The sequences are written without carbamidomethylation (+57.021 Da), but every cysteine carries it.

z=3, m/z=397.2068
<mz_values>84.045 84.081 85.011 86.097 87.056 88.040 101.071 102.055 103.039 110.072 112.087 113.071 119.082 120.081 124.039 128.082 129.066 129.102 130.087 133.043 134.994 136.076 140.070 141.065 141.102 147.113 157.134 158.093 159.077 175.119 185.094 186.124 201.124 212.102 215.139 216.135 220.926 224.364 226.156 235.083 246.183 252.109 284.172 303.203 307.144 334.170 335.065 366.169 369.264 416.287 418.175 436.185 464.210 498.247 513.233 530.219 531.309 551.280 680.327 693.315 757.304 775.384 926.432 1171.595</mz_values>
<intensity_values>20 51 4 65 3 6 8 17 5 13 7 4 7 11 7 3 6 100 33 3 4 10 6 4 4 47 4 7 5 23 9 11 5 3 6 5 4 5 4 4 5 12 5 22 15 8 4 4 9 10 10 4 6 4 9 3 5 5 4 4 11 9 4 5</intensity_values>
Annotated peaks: 84.045 imm. E-H2O, 84.081 imm. K-NH3, 86.097 imm. L/I, 88.040 imm. D, 101.071 a1, 102.055 imm. E, 129.102 y1-H2O, 130.087 y1-NH3, 147.113 y1, 212.102 b2-H2O, 246.183 y2, 303.203 y3, 416.287 y4, 464.210 b9-NH3^2, 513.233 b5-NH3, 531.309 y5, 757.304 b7-NH3, 775.384 y7
Candidate peptides:
* QTGKDEDLGVK, confident, 99%
Elemental formula: C49H84N14O20
Precursor mass error: -0.1 ppm
Cleavages seen: 6 of 10
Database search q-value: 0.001
Protein: WD repeat-containing protein JIP5 (JIP5, Q06214)
Taxon: Saccharomyces cerevisiae
Order not shown by the fragments: Q1-K4, D5-E6

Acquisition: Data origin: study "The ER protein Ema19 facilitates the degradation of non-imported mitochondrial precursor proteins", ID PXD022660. Species listed for the study: Chlamydomonas reinhardtii and Saccharomyces cerevisiae. The sample: material: cell lysate; medium: full medium with 2% glucose; extract: GFP-Trap co-immunoprecipitation, on-bead tryptic digest. Enzyme used for proteolysis: trypsin. The instrument used was Q Exactive HF. Charge deconvolution was applied to those fragments whose charge was readable.